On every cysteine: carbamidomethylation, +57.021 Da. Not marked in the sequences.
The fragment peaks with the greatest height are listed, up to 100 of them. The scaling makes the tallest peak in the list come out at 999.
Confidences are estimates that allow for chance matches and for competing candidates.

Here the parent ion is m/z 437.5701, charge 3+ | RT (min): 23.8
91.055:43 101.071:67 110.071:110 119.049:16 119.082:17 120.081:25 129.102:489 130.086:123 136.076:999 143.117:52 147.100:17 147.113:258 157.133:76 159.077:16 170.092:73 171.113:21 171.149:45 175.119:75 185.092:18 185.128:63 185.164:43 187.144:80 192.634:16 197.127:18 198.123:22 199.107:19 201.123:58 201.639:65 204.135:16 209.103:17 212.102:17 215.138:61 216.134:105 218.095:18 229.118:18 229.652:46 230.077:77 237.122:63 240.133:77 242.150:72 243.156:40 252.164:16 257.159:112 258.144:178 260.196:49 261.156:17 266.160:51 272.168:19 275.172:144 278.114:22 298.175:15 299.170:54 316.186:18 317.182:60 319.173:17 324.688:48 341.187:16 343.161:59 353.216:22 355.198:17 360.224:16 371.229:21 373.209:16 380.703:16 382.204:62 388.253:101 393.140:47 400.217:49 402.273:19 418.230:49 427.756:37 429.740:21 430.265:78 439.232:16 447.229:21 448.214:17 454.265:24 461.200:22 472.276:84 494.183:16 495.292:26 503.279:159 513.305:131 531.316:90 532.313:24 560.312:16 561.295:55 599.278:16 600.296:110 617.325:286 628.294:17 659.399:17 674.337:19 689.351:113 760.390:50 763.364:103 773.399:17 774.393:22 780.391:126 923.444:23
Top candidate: SKTITYNDIQK
Confidence: very high, 99%
PTMs: none
Intensity explained: 66%
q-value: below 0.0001
Protein: Apolipophorins (100120378, A0A7M7G5E8)
Taxon: Nasonia vitripennis
Peak labels:
101.071 → imm Q
129.102 → y1-H2O
130.086 → y1-NH3
136.076 → imm Y
147.113 → y1
187.144 → internal TI-CO
197.127 → internal TI-H2O
198.123 → b2-H2O
199.107 → b2-NH3
201.123 → internal DI-CO
215.138 → internal TI
216.134 → b2
229.118 → internal DI
230.077 → internal ND
257.159 → y2-H2O
258.144 → y2-NH3
266.160 → b5++
275.172 → y2
278.114 → internal YN
298.175 → internal TIT-H2O
299.170 → b3-H2O
316.186 → internal TIT
317.182 → b3
343.161 → internal NDI
371.229 → y3-NH3
388.253 → y3
393.140 → internal YND
402.273 → a4
430.265 → b4
503.279 → y4
513.305 → b5-H2O
531.316 → b5
600.296 → y5-NH3
617.325 → y5
763.364 → y6-NH3
780.391 → y6
923.444 → b8
Looks chimeric with: LAGALESGR (2+), giving y1 175.119, b2 185.128, b3 242.150, y3 319.173, y4 448.214, y5 561.295, y8 760.390

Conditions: organism=Nasonia vitripennis. Protein cleavage by trypsin. Acquisition instrument: Q Exactive HF.